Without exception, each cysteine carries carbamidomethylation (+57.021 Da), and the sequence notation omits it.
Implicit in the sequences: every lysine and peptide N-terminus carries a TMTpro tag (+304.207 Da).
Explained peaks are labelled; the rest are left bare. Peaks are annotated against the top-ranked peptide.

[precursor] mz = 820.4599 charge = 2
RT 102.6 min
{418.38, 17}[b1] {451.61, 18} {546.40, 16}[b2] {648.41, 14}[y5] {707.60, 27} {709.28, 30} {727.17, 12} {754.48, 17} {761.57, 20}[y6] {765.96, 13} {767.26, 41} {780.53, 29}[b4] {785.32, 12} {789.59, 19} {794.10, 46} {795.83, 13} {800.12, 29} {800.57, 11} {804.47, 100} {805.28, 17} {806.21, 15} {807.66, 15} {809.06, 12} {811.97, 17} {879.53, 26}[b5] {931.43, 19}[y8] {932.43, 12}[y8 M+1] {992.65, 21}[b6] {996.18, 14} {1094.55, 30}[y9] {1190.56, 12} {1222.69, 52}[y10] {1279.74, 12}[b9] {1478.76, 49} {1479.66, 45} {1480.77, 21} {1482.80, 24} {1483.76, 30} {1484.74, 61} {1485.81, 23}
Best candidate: LQYAVISEAWR [near certain, 99%]
Modifications: only the fixed ones | Bonds covered: 7 of 10 | Taxon: Mus musculus

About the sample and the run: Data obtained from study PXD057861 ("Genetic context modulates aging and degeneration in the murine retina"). organism=Mus musculus. The sample: material: retina; mixed conditions: nine mouse strains at 4, 12 and 18 months, both sexes, plus pooled carrier channel. The digestion used trypsin. Acquisition details: instrument Orbitrap Eclipse, fragmentation CID. Low-resolution MS/MS; allow 0.5 m/z on fragment masses.